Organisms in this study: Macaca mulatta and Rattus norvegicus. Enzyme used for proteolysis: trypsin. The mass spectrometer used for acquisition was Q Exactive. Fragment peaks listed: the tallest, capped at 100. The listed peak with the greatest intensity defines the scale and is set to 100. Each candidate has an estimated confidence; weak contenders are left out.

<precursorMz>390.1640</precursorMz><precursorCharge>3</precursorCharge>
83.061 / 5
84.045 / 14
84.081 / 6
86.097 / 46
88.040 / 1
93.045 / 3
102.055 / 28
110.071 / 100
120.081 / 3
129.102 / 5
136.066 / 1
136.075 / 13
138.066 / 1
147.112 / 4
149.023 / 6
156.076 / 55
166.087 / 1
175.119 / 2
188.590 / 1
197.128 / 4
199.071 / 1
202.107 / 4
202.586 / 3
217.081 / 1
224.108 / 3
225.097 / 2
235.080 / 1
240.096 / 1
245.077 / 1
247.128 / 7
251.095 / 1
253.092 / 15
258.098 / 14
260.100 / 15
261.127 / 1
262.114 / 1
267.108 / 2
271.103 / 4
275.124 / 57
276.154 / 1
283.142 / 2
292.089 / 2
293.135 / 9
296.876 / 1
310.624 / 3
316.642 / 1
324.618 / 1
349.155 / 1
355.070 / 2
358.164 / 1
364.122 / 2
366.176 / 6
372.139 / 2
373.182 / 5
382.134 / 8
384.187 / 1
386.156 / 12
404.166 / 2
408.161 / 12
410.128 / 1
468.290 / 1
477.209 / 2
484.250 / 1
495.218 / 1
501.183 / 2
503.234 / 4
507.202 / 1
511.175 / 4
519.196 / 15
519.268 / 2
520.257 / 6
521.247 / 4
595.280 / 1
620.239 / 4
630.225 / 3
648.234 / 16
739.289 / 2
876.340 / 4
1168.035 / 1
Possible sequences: {"HHEDEIDHH": "very high"}
Molecular formula: C48H65N17O18
Calculated monoisotopic mass: 1167.4693 Da
Mass error: +0.7 ppm
Bonds covered: 7 of 8
Measured neutral mass: 1167.470 Da
Termini: one end was not made by the enzyme
Fragment ions:
imm(E-H2O)	84.045
imm(L/I)	86.097
imm(D)	88.040
imm(E)	102.055
imm(H)	110.071
b2 2+	138.066
y1	156.076
b3 2+	202.586
internal ED-CO	217.081
internal DH-CO	225.097
internal ED	245.077
a2	247.128
b4-H2O 2+	251.095
internal DH	253.092
b4 2+	260.100
y4 2+	261.127
internal HE	267.108
b2	275.124
y2	293.135
y5-H2O 2+	316.642
b5 2+	324.618
internal HED-H2O	364.122
internal IDH	366.176
internal HED	382.134
b3-H2O	386.156
b3	404.166
y3	408.161
internal EIDH	495.218
b4-H2O	501.183
y4-H2O	503.234
b8 2+	507.202
internal HEDE	511.175
b4	519.196
y4	521.247
a5	620.239
b5-H2O	630.225
b5	648.234
b7	876.340